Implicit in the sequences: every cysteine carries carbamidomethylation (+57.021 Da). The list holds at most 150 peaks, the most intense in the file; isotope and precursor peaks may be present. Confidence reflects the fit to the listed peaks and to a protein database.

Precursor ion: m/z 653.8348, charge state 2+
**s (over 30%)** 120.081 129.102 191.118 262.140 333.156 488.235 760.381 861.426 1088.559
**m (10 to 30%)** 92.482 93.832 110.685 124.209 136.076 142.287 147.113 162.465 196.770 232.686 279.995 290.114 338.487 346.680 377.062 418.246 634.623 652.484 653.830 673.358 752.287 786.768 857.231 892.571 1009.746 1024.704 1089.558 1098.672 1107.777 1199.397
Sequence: AFGGITSGKPEDK
Confidence: high, 99%
Alternative assignments: none in contention
Modifications: none; Molecular formula: C57H91N15O20; Mass error: -1.1 ppm; Backbone bonds with an ion: 8 of 12; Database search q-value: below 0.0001; Source protein: Complex I assembly factor ACAD9, mitochondrial (acad9, A0A8C4E509); Position in protein: 266-278; Measured neutral mass: 1305.655 Da; Order not fixed by the main ion series: A1-F2, G8-K9, P10-E11
What each peak is: a2 at 191.118, y4 at 488.235, y8 at 861.426, F immonium at 120.081, y1-H2O at 129.102, y7 at 760.381, b4 at 333.156, y2 at 262.140, y11 at 1088.559, y1 at 147.113, y6 at 673.358, y11 13C at 1089.558

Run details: Source organism: Dicentrarchus labrax. Liver protein extracted in urea/thiourea/CHAPS, 2-D cleanup, SP3 preparation, Trypsin/LysC digestion; nanoLC on 50 cm C18 EASY-Spray column coupled to Q Exactive, positive DDA top-10 HCD; TOP3 precursor-intensity label-free quantification. Experimental condition: material: liver; time: 85 days of feeding. Protease: trypsin. Instrument: Q Exactive.